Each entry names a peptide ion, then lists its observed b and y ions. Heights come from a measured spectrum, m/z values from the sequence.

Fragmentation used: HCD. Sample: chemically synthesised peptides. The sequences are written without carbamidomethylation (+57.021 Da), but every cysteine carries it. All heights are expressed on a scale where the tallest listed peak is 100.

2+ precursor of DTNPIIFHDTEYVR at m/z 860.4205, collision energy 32
175.119 12 y1
217.082 9 b2
274.187 2 y2
331.125 19 b3
428.178 26 b4
437.251 8 y3
460.217 12 y7(2+)
533.751 6 y8(2+)
541.262 14 b5
566.293 4 y4
590.293 14 y9(2+)
646.835 5 y10(2+)
654.346 4 b6
667.341 30 y5
695.362 51 y11(2+)
752.383 6 y12(2+)
782.368 22 y6
801.414 2 b7
802.907 2 y13(2+)
919.427 54 y7
938.473 1 b8
1066.495 100 y8
1179.579 71 y9
1292.663 13 y10
1389.716 32 y11
1503.759 2 y12

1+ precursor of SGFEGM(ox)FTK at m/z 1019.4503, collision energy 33
147.113 23 y1
248.160 51 y2
292.129 27 b3
395.229 100 y3
421.172 29 b4
478.193 31 b5
542.264 17 y4
599.286 52 y5
625.229 18 b6
728.328 20 y6
772.297 10 b7
873.345 7 b8
875.397 11 y7

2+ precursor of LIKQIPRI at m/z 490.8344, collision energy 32
132.102 7 y1
227.175 8 b2
377.750 62 y6(2+)
385.256 27 y3
434.292 16 y7(2+)
483.329 7 b4
498.340 30 y4
596.413 2 b5
626.398 86 y5
754.493 100 y6
867.577 6 y7

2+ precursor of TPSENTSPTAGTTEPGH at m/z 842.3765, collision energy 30
156.077 32 y1
199.108 10 b2
213.098 10 y2
286.140 6 b3
310.151 100 y3
415.182 7 b4
439.194 3 y4
529.225 13 b5
540.241 5 y5
630.273 8 b6
641.289 4 y6
698.310 14 y7
717.305 6 b7
743.326 3 y15(2+)
769.348 6 y8
791.853 9 y16(2+)
870.395 4 y9
967.448 39 y10
1054.480 20 y11
1155.528 11 y12
1269.571 8 y13
1374.602 7 b14

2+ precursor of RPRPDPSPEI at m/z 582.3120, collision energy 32
132.102 2 y1
254.161 6 b2
261.145 2 y2
311.675 100 b5(2+)
358.197 65 y3
360.201 1 b6(2+)
403.717 7 b7(2+)
410.262 4 b3
445.229 8 y4
452.243 2 b8(2+)
507.315 2 b4
516.765 19 b9(2+)
542.282 57 y5
622.342 100 b5
754.362 4 y7
910.463 4 y8
1007.516 7 y9

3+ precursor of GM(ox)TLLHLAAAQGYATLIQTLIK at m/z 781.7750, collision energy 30
147.113 23 y1
187.144 6 y3(2+)
205.064 6 b2
260.197 24 y2
306.112 6 b3
373.281 5 y3
462.752 12 b9(2+)
474.329 29 y4
498.271 16 b10(2+)
562.300 6 b11(2+)
590.811 32 b12(2+)
602.387 39 y5
669.339 5 b6
672.342 7 b13(2+)
715.471 100 y6
758.385 6 b15(2+)
781.451 19 y15(2+)
782.423 54 b7
828.555 45 y7
853.460 29 b8
924.497 44 b9
929.603 85 y8
995.534 43 b10
1000.640 82 y9
1123.593 20 b11
1163.703 14 y10
1180.614 35 b12
1220.725 38 y11

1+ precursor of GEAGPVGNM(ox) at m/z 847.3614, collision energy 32
166.053 34 y1
187.071 5 b2
258.108 7 b3
280.096 26 y2
315.130 19 b4
337.118 51 y3
412.183 9 b5
436.186 5 y4
511.251 44 b6
533.239 100 y5
568.273 14 b7
590.260 67 y6
661.297 24 y7
682.315 7 b8

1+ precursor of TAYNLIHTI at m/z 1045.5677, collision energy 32
173.092 8 b2
233.150 5 y2
336.155 15 b3
370.208 100 y3
450.198 36 b4
483.293 11 y4
563.282 78 b5
676.366 18 b6
710.420 5 y6
813.425 34 b7
914.473 18 b8

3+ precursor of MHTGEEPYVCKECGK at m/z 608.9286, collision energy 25
147.113 2 y1
204.134 3 y2
269.107 76 b2
343.134 1 b6(2+)
364.165 6 y3
370.154 11 b3
391.170 8 y6(2+)
391.661 9 b7(2+)
440.704 7 y7(2+)
473.192 2 b8(2+)
493.208 5 y4
522.726 2 b9(2+)
556.218 3 b5
570.762 34 y9(2+)
621.302 7 y5
635.284 5 y10(2+)
685.261 15 b6
699.805 3 y11(2+)
728.316 27 y12(2+)
731.310 2 b12(2+)
778.840 100 y13(2+)
781.333 22 y6
839.837 1 b14(2+)
847.369 11 y14(2+)
880.402 10 y7
945.377 9 b8
1043.465 3 y8
1044.446 3 b9
1140.518 7 y9

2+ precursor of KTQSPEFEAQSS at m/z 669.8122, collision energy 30
106.050 22 y1
193.082 88 y2
230.150 4 b2
321.140 22 y3
358.208 17 b3
392.178 7 y4
445.241 34 b4
474.227 32 b8(2+)
509.746 36 b9(2+)
542.293 4 b5
573.775 10 b10(2+)
617.291 48 b11(2+)
668.289 5 y6
671.336 46 b6
818.404 46 b7
894.384 16 y8
947.447 100 b8
1018.484 76 b9
1146.543 63 b10

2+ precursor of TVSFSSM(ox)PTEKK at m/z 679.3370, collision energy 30
147.113 10 y1
201.123 64 b2
275.208 12 y2
288.155 21 b3
404.250 1 y3
418.713 2 y7(2+)
435.224 1 b4
462.229 11 y8(2+)
505.298 1 y4
535.763 16 y9(2+)
579.279 74 y10(2+)
602.351 37 y5
628.813 8 y11(2+)
749.386 6 y6
836.418 23 y7
923.450 44 y8
1070.519 21 y9
1157.551 100 y10

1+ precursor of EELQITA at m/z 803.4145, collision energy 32
191.103 15 y2
259.092 100 b2
372.177 56 b3
500.235 74 b4
613.319 24 b5

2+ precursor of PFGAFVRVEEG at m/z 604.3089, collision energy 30
205.082 1 y2
245.128 23 b2
302.150 17 b3
373.187 11 b4
388.216 1 b7(2+)
437.750 1 b8(2+)
502.272 6 b9(2+)
520.255 3 b5
566.793 5 b10(2+)
589.294 7 y5
619.324 1 b6
688.362 12 y6
775.425 2 b7
835.431 26 y7
874.493 1 b8
906.468 12 y8
963.489 100 y9
1003.536 3 b9
1110.558 48 y10